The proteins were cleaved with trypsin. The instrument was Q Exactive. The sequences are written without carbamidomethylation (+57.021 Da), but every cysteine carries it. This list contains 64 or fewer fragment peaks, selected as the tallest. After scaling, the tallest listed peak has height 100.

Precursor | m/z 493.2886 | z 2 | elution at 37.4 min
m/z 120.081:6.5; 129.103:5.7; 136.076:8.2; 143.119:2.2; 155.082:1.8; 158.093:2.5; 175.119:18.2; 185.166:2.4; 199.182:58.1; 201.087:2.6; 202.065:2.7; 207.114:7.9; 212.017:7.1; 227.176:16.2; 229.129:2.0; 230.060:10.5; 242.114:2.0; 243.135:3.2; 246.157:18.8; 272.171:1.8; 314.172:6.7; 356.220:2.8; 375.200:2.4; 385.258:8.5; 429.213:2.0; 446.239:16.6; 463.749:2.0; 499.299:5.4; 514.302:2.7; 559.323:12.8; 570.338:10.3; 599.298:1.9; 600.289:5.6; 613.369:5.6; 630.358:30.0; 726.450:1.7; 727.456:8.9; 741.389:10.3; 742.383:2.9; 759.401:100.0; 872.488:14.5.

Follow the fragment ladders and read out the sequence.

Precursor: m/z 493.2886; charge: 2+; neutral mass: 984.563 Da.

y series, reading in from the C-terminus, initial value water plus a proton (19.018):
y1 175.119: +156.101 = R
y2 246.157: +71.038 = A
y3 375.200: +129.043 = E
y4 446.239: +71.039 = A
y5 559.323: +113.084 = L/I
y6 630.358: +71.035 = A
y7 759.401: +129.043 = E
y8 872.488: +113.087 = L/I
MH+ minus the last y ion: 113.08 = L/I

The b-ion series, read from the N-terminus, with a start of 1.007 (one proton):
b2 227.176: +226.169 = maybe L/I + L/I
b3 356.220: +129.044 = E

Assigned peptide IIEAIAEAR, theoretical mass 984.560 Da. The mass differences alone cannot distinguish L from I.

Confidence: 99%
Identified fragments: y1-NH3 at 158.093, y1 at 175.119, a2 at 199.182, int EA at 201.087, b2 at 227.176, y2-NH3 at 229.129, int IE at 243.135, y2 at 246.157, int IEA at 314.172, b3 at 356.220, y3 at 375.200, y4-NH3 at 429.213, y4 at 446.239, y5 at 559.323, y6 at 630.358, y7-H2O at 741.389, y7-NH3 at 742.383, y7 at 759.401, y8 at 872.488